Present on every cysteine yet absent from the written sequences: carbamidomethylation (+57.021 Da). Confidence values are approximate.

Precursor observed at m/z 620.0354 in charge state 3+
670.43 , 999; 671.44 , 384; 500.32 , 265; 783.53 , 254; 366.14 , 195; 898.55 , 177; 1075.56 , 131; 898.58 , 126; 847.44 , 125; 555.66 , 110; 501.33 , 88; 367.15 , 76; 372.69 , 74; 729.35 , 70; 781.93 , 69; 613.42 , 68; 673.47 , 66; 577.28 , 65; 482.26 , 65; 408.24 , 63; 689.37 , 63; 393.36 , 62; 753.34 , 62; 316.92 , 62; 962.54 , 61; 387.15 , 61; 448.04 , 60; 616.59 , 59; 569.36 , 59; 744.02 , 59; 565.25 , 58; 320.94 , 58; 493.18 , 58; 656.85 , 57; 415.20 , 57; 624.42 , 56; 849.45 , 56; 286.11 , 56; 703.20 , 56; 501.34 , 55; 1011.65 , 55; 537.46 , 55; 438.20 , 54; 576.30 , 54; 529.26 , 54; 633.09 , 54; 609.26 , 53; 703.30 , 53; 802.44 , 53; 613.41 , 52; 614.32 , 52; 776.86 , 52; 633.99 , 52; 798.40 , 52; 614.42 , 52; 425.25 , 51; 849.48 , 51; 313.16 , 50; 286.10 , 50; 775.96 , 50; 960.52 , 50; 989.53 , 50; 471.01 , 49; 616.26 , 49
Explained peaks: 670.43 y6 | 671.44 y6 isotope | 500.32 y4 | 783.53 y7 | 366.14 b3 | 898.55 y8 | 1075.56 b10 | 847.44 b8 | 501.33 y4 isotope | 613.42 y5 | 689.37 b6 | 387.15 y3 | 1011.65 y9 | 576.30 b5 | 960.52 b9
Possible sequences: {"DHIPILTGLDIGIILVR": "confident, 99%"}
Calculated mass: 1857.1088 Da
Share of listed intensity explained: 50%
Backbone bonds with an ion: 10 of 16
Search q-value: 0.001
Protein: ATP synthase epsilon chain, chloroplastic (atpE, P31477)
Stretches of unproven order: D1-I3, P4-I5, T7-G8, L15-R17

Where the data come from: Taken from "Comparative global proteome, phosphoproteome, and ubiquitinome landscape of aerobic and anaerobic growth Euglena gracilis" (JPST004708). This one is from Euglena gracilis. Conditions of this sample: strain: NIES-48; material: cells; treatment: aerobic; medium: nitrogen-free modified Cramer-Myers medium pH 3.5; extract: K-epsilon-GG ubiquitin remnant peptide enrichment; method: timsTOF HT, 60 min gradient, DDA. The proteins had been digested by trypsin. MS2 resolution: low (0.5 m/z tolerance).